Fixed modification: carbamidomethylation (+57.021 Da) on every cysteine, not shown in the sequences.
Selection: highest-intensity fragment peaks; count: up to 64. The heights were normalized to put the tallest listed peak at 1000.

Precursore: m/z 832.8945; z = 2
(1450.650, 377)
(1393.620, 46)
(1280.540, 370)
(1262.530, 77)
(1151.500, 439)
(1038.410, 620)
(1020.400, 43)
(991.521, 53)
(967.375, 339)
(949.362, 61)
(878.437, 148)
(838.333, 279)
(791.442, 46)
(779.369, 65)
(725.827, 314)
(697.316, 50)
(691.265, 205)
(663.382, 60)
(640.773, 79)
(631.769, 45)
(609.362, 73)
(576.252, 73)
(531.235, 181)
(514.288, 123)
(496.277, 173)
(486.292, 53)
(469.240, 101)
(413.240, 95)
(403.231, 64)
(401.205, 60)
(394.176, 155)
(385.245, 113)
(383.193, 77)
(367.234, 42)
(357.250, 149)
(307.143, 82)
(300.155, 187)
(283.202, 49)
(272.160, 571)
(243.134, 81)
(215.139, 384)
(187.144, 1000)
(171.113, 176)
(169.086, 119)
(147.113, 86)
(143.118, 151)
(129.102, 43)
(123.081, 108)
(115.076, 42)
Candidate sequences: {"TIGLELAEFCHSCK": "99%"}
Modified residues: only the fixed ones
Elemental formula: C71H113N19O23S2
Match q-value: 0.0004
Observed mass: 1663.774 Da
Stretches of unproven order: T1-I2
Annotation:
(1450.650, 377) <y12>
(1393.620, 46) <y11>
(1280.540, 370) <y10>
(1262.530, 77) <y10-H2O>
(1151.500, 439) <y9>
(1038.410, 620) <y8>
(1020.400, 43) <y8-H2O>
(991.521, 53) <?>
(967.375, 339) <y7>
(949.362, 61) <y7-H2O>
(878.437, 148) <?>
(838.333, 279) <y6>
(791.442, 46) <?>
(779.369, 65) <?>
(725.827, 314) <y12^2>
(697.316, 50) <y11^2>
(691.265, 205) <y5>
(663.382, 60) <?>
(640.773, 79) <y10^2>
(631.769, 45) <y10-H2O^2>
(609.362, 73) <b6-H2O>
(576.252, 73) <y9^2>
(531.235, 181) <y4>
(514.288, 123) <b5>
(496.277, 173) <b5-H2O>
(486.292, 53) <a5>
(469.240, 101) <?>
(413.240, 95) <int. IGLE>
(403.231, 64) <?>
(401.205, 60) <?>
(394.176, 155) <y3>
(385.245, 113) <b4>
(383.193, 77) <?>
(367.234, 42) <b4-H2O>
(357.250, 149) <a4>
(307.143, 82) <y2>
(300.155, 187) <int. GLE>
(283.202, 49) <?>
(272.160, 571) <b3>
(243.134, 81) <int. LE>
(215.139, 384) <b2>
(187.144, 1000) <a2>
(171.113, 176) <int. IG>
(169.086, 119) <?>
(147.113, 86) <y1>
(143.118, 151) <int. IG-CO>
(129.102, 43) <y1-H2O>
(123.081, 108) <?>
(115.076, 42) <?>

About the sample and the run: The sample material stems from Xenopus laevis. Proteolysis: trypsin. The spectra were recorded on Q Exactive.